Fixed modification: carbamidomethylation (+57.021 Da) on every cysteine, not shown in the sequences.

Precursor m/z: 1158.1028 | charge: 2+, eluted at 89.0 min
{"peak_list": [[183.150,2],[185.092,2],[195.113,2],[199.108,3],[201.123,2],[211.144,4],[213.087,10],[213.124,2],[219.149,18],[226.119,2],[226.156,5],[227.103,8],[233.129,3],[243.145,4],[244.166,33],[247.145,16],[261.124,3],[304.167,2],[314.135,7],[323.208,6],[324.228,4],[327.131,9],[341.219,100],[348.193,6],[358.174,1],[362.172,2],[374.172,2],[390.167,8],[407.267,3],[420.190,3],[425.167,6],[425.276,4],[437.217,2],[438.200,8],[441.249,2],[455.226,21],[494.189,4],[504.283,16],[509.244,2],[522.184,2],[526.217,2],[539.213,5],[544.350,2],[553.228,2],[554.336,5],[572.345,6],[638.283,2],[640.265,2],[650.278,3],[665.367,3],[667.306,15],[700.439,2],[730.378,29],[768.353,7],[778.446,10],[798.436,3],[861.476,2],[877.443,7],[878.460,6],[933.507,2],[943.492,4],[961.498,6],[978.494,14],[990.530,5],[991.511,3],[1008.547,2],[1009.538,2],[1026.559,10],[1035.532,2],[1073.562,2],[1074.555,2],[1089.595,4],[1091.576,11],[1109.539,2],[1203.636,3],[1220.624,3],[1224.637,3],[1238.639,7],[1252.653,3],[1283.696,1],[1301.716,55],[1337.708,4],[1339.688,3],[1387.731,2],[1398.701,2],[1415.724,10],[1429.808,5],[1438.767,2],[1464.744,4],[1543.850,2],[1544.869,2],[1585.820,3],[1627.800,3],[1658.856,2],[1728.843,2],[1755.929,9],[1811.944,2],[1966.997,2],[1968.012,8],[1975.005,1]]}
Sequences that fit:
1. FVTPDPDNKPLITFPEYPPK [99%]
Elemental formula: C111H163N23O31
Monoisotopic mass: 2314.1885 Da
Cleavages seen: 13 of 19
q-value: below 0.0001
Measured neutral mass: 2314.191 Da
Interpreted peaks:
PL-CO internal	183.150
PD-CO internal	185.092
PP internal	195.113
TP internal	199.108
VT internal	201.123
PL internal	211.144
PD internal	213.087
a2	219.149
y2-H2O	226.156
PE internal	227.103
YP-CO internal	233.129
NK internal	243.145
y2	244.166
b2	247.145
YP internal	261.124
TPD internal	314.135
y3-H2O	323.208
PLI internal	324.228
PDN internal	327.131
y3	341.219
b3	348.193
DNK internal	358.174
FPE internal	374.172
PEY internal	390.167
PDPD internal	425.167
PLIT internal	425.276
PDNK internal	455.226
y4	504.283
PDPDN internal	539.213
PLITF internal	572.345
PDNKPL internal	665.367
PDPDNK internal	667.306
y6	730.378
y7	877.443
y15 2+	878.460
y8	978.494
y9-H2O	1073.562
y9-NH3	1074.555
y9	1091.576
b11	1224.637
y11-H2O	1283.696
y11	1301.716
b12	1337.708
y12	1429.808
b13	1438.767
y13	1543.850
b14	1585.820
y15	1755.929
b16	1811.944
y17	1968.012
b17	1975.005

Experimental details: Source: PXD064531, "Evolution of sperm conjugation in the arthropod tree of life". Sample conditions: organism: Cuerna striata; material: spermatostyles (pooled from several males); extract: SDS-PAGE gel slice, in-gel tryptic digest; fraction: gel slice 4. Proteolysis: trypsin. The mass spectrometer was Orbitrap Fusion Lumos.